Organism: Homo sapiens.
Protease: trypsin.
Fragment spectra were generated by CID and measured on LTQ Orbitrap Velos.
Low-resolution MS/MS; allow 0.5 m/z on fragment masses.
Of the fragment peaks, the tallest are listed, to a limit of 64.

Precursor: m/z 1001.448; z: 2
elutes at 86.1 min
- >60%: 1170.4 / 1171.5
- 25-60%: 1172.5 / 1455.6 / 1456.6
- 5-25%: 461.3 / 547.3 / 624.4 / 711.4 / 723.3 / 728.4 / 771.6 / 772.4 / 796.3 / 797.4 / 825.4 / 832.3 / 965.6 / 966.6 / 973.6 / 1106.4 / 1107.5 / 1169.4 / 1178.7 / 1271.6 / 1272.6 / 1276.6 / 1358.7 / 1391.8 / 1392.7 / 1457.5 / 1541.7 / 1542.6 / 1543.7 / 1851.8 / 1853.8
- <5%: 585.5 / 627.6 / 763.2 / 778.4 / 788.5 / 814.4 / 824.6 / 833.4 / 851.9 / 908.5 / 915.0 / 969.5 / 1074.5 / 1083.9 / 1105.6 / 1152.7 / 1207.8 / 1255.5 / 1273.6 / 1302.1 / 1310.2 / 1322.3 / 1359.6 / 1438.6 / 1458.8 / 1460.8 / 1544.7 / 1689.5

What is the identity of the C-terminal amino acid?
The residue is lysine (K).

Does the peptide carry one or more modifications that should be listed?
Yes; carbamidomethylation on C4, oxidation on M11 and a SILAC label on K17.

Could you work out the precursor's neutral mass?
2000.881 Da, calculated as (m/z − 1.00728) × 2.

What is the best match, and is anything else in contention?
1. GLEC(cam)SPSTPTM(ox)NSYFYK(+4): high

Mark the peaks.
* 1170.4 = y9
* 1171.5 = y9 isotope
* 1455.6 = y12
* 1456.6 = y12 isotope
* 1271.6 = y10
* 1542.6 = y13
* 1272.6 = y10 isotope
* 728.4 = y12 2+
* 832.3 = b8
* 461.3 = y3
* 1358.7 = y11
* 624.4 = y4
* 825.4 = y6
* 1541.7 = b14
* 1851.8 = b16
* 711.4 = y5
* 547.3 = b5
* 1152.7 = y9-H2O
* 851.9 = y14 2+
* 1438.6 = y12-NH3
* 1359.6 = y11 isotope
* 814.4 = b8-H2O
* 833.4 = b8 isotope

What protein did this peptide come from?
Protein VAC14 homolog (VAC14, Q08AM6), residues 513 to 529.

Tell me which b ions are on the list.
b5, b8, b14 and b16.